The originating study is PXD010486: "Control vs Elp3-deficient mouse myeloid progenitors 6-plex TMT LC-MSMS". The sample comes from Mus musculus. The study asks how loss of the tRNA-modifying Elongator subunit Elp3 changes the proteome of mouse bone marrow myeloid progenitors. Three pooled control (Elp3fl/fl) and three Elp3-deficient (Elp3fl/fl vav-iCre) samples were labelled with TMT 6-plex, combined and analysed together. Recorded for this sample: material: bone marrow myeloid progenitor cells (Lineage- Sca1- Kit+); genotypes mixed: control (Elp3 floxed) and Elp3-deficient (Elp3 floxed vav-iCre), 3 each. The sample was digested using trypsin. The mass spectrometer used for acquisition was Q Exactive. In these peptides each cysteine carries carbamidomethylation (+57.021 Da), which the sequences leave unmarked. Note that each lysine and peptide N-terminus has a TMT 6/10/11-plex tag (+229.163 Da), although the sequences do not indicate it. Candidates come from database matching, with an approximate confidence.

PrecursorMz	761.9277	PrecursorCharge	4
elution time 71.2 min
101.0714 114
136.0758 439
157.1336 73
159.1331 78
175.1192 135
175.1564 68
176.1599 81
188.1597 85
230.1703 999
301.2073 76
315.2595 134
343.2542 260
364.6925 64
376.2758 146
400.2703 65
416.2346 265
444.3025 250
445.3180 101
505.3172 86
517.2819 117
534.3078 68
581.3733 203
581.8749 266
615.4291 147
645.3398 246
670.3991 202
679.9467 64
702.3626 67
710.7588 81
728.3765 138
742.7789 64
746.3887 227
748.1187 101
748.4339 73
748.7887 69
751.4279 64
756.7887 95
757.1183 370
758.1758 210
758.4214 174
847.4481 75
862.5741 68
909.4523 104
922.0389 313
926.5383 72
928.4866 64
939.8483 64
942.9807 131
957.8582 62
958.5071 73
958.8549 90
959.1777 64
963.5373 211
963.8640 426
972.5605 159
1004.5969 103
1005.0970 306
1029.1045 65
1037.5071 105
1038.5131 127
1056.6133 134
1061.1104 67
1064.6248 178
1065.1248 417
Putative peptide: ADTQTYQPYNKDWIKEK
Confidence: 99%
Formula: C128[13C]16H222N28[15N]4O39
Error: +0.9 ppm
Share of listed intensity explained: 39%
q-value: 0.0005
Observed mass: 3043.682 Da
Assignments:
101.07  immonium Q
136.08  immonium Y
230.17  tag ion
301.21  b1
376.28  y1
416.23  b2
505.32  y2
517.28  b3
581.37  y5++
581.87  y5++ iso1
645.34  b4
728.38  b5-H2O
746.39  b5
847.45  int(PYNKD)
862.57  y3
909.45  b6
1004.60  y10++
1037.51  b7
1038.51  b7 iso1